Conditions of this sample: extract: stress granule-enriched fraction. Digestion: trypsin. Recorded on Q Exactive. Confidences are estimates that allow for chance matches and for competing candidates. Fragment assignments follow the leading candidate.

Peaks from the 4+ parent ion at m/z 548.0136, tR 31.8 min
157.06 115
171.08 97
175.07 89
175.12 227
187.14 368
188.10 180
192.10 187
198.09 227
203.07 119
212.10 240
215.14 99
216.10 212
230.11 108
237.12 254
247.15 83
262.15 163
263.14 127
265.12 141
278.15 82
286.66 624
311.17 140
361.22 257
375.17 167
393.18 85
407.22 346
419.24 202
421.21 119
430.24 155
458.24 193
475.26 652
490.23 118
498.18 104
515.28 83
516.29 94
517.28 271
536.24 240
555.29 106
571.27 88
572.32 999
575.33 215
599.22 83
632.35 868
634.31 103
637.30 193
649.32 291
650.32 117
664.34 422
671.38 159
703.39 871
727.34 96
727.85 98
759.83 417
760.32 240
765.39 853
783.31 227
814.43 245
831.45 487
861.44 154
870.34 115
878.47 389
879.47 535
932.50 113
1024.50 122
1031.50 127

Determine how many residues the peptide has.
It contains 19 residues.

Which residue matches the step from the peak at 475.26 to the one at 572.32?
That is a gap of 97.06, so it matches proline (P) (residue mass 97.05).

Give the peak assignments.
y1 (175.12), y2 (262.15), y5-NH3++ (278.15), y5++ (286.66), internal VPN (311.17), y3 (361.22), b3 (421.21), y4-NH3 (458.24), y4 (475.26), internal HNMD (498.18), b4 (536.24), y5-NH3 (555.29), b10-NH3++ (571.27), y5 (572.32), b5 (649.32), y6 (671.38), y13++ (727.34), b13++ (759.83), y9 (1031.50)

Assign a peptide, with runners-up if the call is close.
1. KYEDLSPSTHNMDVPNVSR (99%)

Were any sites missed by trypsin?
The missed-cleavage count is 1, with no cut after K1.